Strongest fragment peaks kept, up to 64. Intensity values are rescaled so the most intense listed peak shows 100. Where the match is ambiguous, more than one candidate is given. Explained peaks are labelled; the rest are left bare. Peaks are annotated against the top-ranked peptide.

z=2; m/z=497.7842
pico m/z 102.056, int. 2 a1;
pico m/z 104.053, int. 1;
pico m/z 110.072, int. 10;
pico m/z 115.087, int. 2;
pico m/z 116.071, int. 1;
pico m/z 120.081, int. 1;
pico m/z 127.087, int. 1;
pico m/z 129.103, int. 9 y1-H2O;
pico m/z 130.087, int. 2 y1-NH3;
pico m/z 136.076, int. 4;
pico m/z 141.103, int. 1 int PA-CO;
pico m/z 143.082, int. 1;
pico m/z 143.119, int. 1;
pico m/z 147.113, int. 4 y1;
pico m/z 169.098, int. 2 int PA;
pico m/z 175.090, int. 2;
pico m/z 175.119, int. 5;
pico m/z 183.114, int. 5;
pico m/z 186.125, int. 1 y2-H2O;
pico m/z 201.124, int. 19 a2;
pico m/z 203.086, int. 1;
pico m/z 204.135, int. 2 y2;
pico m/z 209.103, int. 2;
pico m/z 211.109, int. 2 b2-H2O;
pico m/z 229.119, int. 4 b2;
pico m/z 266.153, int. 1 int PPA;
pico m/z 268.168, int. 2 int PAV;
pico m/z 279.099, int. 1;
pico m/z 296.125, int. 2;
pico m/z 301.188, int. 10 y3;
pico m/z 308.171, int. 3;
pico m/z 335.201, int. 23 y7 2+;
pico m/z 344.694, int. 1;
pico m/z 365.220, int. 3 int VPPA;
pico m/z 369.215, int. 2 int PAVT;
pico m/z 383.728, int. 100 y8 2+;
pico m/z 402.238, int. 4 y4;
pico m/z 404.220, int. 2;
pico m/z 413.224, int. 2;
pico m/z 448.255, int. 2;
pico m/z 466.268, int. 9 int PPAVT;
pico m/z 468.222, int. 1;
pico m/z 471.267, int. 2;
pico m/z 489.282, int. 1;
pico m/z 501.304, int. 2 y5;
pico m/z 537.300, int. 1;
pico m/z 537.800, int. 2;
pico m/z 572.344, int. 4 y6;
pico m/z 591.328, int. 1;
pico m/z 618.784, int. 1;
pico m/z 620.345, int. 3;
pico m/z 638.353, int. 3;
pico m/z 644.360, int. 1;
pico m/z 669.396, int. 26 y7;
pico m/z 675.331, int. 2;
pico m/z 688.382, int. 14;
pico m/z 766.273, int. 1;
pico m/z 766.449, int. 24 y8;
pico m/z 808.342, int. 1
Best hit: EVPPAVTPGK (0.99)
PTMs: none | Formula: C45H75N11O14 | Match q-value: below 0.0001 | From protein: Smr family protein (DVU_2331, Q729L9) | Position in protein: 240-249 | Species: Nitratidesulfovibrio vulgaris | Observed mass: 993.554 Da | Order taken from the database: E1-V2

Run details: Species listed for the study: Nitratidesulfovibrio vulgaris str. Hildenborough and Methanococcus maripaludis S2. Sample conditions: material: whole cells; medium: CCMA medium, anaerobic, 37 °C; time: stationary phase. Digestion enzyme: trypsin. Mass spectrometer: Orbitrap Exploris 480. Fragmentation method: HCD.